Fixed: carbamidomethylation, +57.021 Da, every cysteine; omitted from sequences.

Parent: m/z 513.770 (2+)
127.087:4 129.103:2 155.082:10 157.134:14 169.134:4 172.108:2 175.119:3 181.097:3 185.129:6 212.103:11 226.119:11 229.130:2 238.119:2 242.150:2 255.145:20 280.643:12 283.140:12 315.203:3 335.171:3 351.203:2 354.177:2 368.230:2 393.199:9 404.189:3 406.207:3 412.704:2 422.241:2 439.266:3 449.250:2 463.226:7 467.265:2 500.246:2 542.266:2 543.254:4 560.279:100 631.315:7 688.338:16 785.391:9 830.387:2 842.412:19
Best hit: ALGPGAPGGSSR (confident, 99%)
Monoisotopic mass: 1025.5254 Da
Intensity explained: 83%
Precursor neutral mass: 1025.525 Da
Residues whose order the peaks leave open: A1-L2, G9-S11
What each peak is: 560.279 [y6]; 842.412 [y10]; 688.338 [y8]; 157.134 [a2]; 283.140 [internal GPGA]; 280.643 [y6(2+)]; 212.103 [internal GPG]; 226.119 [internal PGA]; 155.082 [internal GP]; 393.199 [y9(2+)]; 785.391 [y9]; 463.226 [y5]; 631.315 [y7]; 185.129 [b2]; 127.087 [internal GP-28]; 543.254 [y6-17]; 175.119 [y1]; 439.266 [a6]; 406.207 [y4]; 542.266 [y6-18]; 242.150 [b3]; 412.704 [y10-18(2+)]; 449.250 [b6-18]; 467.265 [b6]

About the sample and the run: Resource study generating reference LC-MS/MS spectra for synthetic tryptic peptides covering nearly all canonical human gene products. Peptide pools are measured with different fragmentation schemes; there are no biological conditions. The sample: run type: standard. Fragmentation was done with HCD. These are synthetic peptides, not a digest.